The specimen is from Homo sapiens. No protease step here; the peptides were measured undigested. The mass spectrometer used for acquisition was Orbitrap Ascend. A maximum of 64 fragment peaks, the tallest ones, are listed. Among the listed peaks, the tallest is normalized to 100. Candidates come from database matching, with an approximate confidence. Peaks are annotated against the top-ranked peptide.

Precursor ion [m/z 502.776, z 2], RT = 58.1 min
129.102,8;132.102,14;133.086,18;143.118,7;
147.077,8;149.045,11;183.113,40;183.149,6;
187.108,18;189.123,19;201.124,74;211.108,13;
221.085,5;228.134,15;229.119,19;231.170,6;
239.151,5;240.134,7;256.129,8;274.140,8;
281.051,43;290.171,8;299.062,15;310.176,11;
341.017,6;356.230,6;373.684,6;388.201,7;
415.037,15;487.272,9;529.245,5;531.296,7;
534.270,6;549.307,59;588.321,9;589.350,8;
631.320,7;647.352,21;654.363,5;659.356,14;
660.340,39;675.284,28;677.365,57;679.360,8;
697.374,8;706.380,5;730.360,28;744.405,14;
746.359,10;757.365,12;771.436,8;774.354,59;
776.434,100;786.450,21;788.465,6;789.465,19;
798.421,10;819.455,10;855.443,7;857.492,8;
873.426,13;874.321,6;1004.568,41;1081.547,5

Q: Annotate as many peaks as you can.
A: {"132.102": "y(1) +L", "189.123": "y(2) +G", "290.171": "y(3) +T", "549.307": "y(5) +KM", "677.365": "y(6) +Q", "776.434": "y(7) +V", "229.119": "b(2) +EV", "531.296": "y(5)-H2O", "659.356": "y(6)-H2O", "660.340": "y(6)-NH3", "857.492": "y(8)-H2O", "211.108": "b(2)-H2O", "310.176": "b(3)-H2O", "697.374": "b(6)-H2O", "798.421": "b(7)-H2O", "855.443": "b(8)-H2O", "201.124": "a(2)", "228.134": "internal VQ", "356.230": "internal VQK", "388.201": "internal QKM", "487.272": "internal VQKM"}

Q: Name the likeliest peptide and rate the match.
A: EVVQKMTGL
Match confidence: 98%